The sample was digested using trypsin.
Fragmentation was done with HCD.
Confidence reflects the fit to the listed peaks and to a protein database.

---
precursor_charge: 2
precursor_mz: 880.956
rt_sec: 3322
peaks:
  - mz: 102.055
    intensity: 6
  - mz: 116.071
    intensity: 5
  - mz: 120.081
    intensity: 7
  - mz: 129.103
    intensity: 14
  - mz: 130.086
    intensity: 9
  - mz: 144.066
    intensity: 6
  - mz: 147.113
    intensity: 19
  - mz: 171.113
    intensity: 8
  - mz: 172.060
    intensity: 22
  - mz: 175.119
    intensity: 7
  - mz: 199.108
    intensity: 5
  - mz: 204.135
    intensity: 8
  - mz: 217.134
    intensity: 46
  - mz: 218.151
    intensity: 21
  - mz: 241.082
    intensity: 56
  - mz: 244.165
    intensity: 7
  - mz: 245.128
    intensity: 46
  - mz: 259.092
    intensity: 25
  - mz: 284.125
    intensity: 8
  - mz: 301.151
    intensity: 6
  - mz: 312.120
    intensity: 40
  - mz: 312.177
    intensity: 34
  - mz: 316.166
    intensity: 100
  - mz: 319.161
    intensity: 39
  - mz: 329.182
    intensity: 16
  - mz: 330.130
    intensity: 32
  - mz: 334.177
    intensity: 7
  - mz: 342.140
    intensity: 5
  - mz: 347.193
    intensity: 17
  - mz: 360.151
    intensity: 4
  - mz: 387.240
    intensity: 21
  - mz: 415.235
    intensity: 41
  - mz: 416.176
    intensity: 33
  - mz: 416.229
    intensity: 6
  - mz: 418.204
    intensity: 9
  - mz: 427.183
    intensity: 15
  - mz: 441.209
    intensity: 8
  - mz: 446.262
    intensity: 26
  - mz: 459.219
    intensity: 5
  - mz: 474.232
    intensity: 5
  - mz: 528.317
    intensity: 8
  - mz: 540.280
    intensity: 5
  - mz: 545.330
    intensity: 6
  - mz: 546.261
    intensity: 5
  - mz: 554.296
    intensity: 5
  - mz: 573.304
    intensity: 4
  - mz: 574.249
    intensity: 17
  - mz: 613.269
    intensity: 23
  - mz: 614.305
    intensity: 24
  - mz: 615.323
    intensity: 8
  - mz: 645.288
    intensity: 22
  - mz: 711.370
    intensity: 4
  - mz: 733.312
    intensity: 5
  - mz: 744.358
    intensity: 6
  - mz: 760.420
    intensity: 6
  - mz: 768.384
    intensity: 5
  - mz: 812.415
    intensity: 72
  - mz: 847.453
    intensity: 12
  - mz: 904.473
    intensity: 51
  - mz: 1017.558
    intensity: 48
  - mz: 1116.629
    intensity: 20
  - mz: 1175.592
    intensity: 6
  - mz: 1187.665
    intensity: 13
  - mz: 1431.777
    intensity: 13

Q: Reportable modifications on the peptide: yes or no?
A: Yes, it carries acetylation on the N-terminus.

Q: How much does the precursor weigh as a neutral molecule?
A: With 1.00728 as the proton mass, (m/z − 1.00728) × 2 = 1759.897 Da.

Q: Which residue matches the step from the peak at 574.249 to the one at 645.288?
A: The gap equals 71.039 and corresponds to alanine (A), which has a residue mass of 71.037.

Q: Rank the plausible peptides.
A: [Acetyl]-ESAPFAVIGSNTVVEAK
Match probability: 0.99
Other contenders: none found

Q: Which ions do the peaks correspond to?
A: 316.17 int. APF, 241.08 b2-H2O, 904.47 y9, 1017.56 y10, 245.13 int. PF, 217.13 int. PF-CO, 415.24 int. PFAV, 312.12 b3-H2O, 330.13 b3, 446.26 y4, 259.09 b2, 172.06 b1, 645.29 b6, 218.15 y2, 1116.63 y11, 147.11 y1, 574.25 b5, 347.19 y3, 329.18 y3-H2O, 427.18 b4, 129.10 y1-H2O, 1431.78 y14, 1187.67 y12, 847.45 y8, 130.09 y1-NH3, 528.32 int. PFAVI, 171.11 int. AV, 120.08 imm F, 744.36 b7, 102.06 imm E, 760.42 y7, 144.07 a1, 545.33 y5, 360.15 int. GSNT